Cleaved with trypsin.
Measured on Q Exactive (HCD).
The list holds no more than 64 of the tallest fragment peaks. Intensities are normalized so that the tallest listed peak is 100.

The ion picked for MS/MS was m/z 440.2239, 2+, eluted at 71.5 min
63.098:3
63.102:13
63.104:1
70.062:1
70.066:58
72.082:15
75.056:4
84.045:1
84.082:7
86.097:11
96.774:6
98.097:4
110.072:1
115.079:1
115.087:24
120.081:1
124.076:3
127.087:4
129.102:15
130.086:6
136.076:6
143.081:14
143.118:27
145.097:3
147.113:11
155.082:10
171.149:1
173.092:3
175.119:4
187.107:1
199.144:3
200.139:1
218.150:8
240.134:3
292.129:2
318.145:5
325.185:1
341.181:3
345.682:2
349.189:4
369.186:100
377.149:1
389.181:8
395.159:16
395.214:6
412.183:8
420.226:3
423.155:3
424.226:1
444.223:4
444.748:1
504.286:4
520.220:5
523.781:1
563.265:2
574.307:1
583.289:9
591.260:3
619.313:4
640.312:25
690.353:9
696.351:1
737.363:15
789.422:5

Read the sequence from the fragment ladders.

At charge 2+, a precursor m/z of 440.2239 gives a neutral mass of 878.433 Da.

y ions read from the C-terminal end; the starting point is water plus a proton (19.018):
y1 147.113: +128.095 = K
y2 218.150: +71.037 = A
y3 349.189: +131.039 = M
y4 420.226: +71.037 = A
y5 583.289: +163.063 = Y
y6 640.312: +57.023 = G
y7 737.363: +97.051 = P
How far from the last y ion to MH+? 142.08 = a gap consistent with A + A

b-ion ladder, read starting at the N-terminus, from a single proton (1.007):
b2 143.081: +142.074 = a gap consistent with A + A
b3 240.134: +97.053 = P

What the steps support is <142.074>PGYAMAK; they leave the rest open.

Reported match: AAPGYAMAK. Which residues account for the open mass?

142.074 = AA (calculated 142.074)
Its calculated mass is 878.432 Da, and the precursor gives 878.433.

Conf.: near certain, 99%
Explained peaks:
147.11 → y1
218.15 → y2
349.19 → y3
420.23 → y4
583.29 → y5
640.31 → y6
737.36 → y7
369.19 → y7^2
143.08 → b2
240.13 → b3
129.10 → y1-18
130.09 → y1-17
200.14 → y2-18
115.09 → a2
127.09 → int. PG-28
155.08 → int. PG
292.13 → int. GYA
318.15 → int. PGY
389.18 → int. APGY
520.22 → int. PGYAM
591.26 → int. PGYAMA
70.07 → immonium P
84.08 → immonium K-17
136.08 → immonium Y